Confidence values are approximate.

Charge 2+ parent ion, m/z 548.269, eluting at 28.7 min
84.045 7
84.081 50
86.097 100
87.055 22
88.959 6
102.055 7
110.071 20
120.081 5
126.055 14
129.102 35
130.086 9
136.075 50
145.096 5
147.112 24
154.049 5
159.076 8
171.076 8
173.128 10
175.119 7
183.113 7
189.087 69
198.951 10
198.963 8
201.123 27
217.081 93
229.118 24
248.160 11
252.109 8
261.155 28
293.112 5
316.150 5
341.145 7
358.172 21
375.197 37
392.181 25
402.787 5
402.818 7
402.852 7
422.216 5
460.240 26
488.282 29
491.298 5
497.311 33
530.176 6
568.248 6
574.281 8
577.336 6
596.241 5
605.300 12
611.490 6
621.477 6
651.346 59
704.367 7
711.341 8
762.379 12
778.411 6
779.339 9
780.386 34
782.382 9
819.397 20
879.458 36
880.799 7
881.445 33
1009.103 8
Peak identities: 86.097: immonium L/I | 217.081: b2 | 189.087: a2 | 651.346: y5 | 84.081: immonium K-NH3 | 136.075: immonium Y | 375.197: y3 | 879.458: y7 | 129.102: y1-H2O | 780.386: y6 | 488.282: y4 | 261.155: y2 | 201.123: int. EV-CO | 392.181: int. VEY | 147.112: y1 | 229.118: int. EV | 87.055: immonium N | 358.172: y3-NH3 | 762.379: y6-H2O | 130.086: y1-NH3 | 102.055: immonium E | 84.045: immonium E-H2O | 293.112: int. EY | 316.150: b3
Proposed peptides:
  SEVEYINNK (confidence 99%)
Modified residues: none; Calculated mass: 1094.5244 Da; Intensity explained: 67%; Backbone bonds with an ion: 7 of 8; Protein match: Aldehyde dehydrogenase (A0A3Q0KTF3); Protein positions: 436-444; Neutral mass: 1094.523 Da; Order taken from the database: S1-E2
Probable second peptide in the scan: ASGNYATVVAHNPDTK, 3+, precursor 548.94. Ions: 159.076: b2 | 248.160: y2 | 460.240: y4 | 574.281: y5 | 711.341: y6 | 782.382: y7 | 881.445: y8

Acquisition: The sample comes from Schistosoma mansoni. The sample: material: esophageal fragment of adult worm; time: adult, 45 days after mouse infection. Proteolysis: trypsin. Instrument = Q Exactive HF.